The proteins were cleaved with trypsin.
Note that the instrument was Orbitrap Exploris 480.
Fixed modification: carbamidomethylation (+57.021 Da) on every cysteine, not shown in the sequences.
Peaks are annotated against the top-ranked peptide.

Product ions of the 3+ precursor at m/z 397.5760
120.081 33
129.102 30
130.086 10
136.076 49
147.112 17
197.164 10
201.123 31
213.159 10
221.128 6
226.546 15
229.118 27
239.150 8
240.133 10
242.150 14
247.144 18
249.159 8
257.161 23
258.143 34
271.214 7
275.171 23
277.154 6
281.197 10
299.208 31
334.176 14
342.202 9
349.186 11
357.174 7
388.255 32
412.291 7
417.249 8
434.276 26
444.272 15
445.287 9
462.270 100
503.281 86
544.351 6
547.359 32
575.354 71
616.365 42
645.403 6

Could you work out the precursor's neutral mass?
The m/z less the proton mass (1.00728), all multiplied by 3, is 1189.706 Da.

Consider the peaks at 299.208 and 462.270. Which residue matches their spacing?
Difference 163.062, in line with tyrosine (Y) (residue mass 163.063).

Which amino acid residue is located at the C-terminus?
Lysine, written K.

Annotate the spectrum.
147.112  y1
275.171  y2
388.255  y3
503.281  y4
616.365  y5
299.208  b3
462.270  b4
575.354  b5
129.102  y1-18
130.086  y1-17
257.161  y2-18
258.143  y2-17
281.197  b3-18
271.214  a3
434.276  a4
547.359  a5
201.123  ID-28 internal
229.118  ID internal
242.150  LQ internal
249.159  IY-28 internal
277.154  IY internal
334.176  GIY internal
342.202  IID internal
357.174  DLQ internal
136.076  Y immonium

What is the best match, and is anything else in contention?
{"KGIYIIDLQK": "very high"}

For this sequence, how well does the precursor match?
The m/z should be 397.5763 in theory, so the error is -0.7 ppm.

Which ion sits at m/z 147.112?
m/z 147.112, ion y1, the last residue (K), charge 1+.

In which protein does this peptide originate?
Small ribosomal subunit protein uS2 (rpsB, H9UEI6), residues 36 to 45.

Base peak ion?
Assignment for m/z 462.270: b4, i.e. the first 4 residues (KGIY), charge 1+.